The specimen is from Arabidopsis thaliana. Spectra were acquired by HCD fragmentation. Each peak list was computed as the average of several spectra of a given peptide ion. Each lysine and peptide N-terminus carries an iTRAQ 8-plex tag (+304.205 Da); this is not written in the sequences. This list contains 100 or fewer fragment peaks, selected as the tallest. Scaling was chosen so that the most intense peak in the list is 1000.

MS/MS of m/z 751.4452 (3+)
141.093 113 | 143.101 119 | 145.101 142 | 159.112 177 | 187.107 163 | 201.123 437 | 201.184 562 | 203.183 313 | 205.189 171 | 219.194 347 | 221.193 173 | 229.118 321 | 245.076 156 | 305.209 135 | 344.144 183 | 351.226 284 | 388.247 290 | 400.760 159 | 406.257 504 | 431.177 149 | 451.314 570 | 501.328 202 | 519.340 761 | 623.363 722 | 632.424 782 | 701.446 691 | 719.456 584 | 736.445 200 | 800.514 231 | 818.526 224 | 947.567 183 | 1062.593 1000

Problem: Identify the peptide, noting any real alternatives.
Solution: TILSVEDIIDLIGDK
Probability: 99%
Close rivals: -

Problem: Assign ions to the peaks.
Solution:
mz,ion
159.112,internal SV-CO
187.107,internal SV
201.123,internal LS
229.118,internal VE
245.076,internal ED
305.209,tag ion
344.144,internal VED
406.257,b1
431.177,internal SVED
451.314,y1
501.328,b2-H2O
519.340,b2
623.363,y3
632.424,b3
701.446,b4-H2O
719.456,b4
736.445,y4
800.514,b5-H2O
818.526,b5
947.567,b6
1062.593,b7

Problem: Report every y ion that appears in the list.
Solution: y1, y3 and y4.